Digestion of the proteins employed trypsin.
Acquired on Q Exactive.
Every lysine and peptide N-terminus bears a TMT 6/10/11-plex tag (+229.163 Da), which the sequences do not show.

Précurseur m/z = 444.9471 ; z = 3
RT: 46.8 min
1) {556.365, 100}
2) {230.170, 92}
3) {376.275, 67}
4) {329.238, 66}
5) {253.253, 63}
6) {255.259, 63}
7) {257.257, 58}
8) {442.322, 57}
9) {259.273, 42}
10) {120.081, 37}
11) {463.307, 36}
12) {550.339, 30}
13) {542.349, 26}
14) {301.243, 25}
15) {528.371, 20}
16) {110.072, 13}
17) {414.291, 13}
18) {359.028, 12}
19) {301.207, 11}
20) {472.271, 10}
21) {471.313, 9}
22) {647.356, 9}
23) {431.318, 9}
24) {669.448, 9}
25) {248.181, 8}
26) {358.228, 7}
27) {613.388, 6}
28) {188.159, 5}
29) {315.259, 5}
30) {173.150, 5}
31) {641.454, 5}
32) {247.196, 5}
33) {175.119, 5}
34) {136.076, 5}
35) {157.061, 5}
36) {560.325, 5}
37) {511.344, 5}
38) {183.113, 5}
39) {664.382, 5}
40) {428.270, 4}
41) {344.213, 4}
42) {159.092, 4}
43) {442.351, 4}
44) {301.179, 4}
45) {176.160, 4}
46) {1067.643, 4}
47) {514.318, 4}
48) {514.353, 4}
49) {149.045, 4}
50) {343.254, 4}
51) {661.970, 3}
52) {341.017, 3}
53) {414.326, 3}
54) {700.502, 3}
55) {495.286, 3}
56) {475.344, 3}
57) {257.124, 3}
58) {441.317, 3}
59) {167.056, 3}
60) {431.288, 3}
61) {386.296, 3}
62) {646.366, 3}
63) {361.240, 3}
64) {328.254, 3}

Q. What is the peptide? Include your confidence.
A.
1. VLNLNSSK: very high

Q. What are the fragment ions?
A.
b(3)	556.37
cleaved tag	230.17
y(1)	376.28
b(1)	329.24
b(2)	442.32
y(2)	463.31
y(3)	550.34
a(1)	301.24
a(3)	528.37
y(4)-17	647.36
b(4)	669.45
a(4)	641.45
y(4)	664.38
a(2)	414.33
y(4)-18	646.37

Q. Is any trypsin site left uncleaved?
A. Missed sites: 0.

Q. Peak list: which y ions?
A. y1, y2, y3 and y4.

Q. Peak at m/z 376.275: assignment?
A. For m/z 376.275, the assignment is y(1): the last residue (K), charge 1+.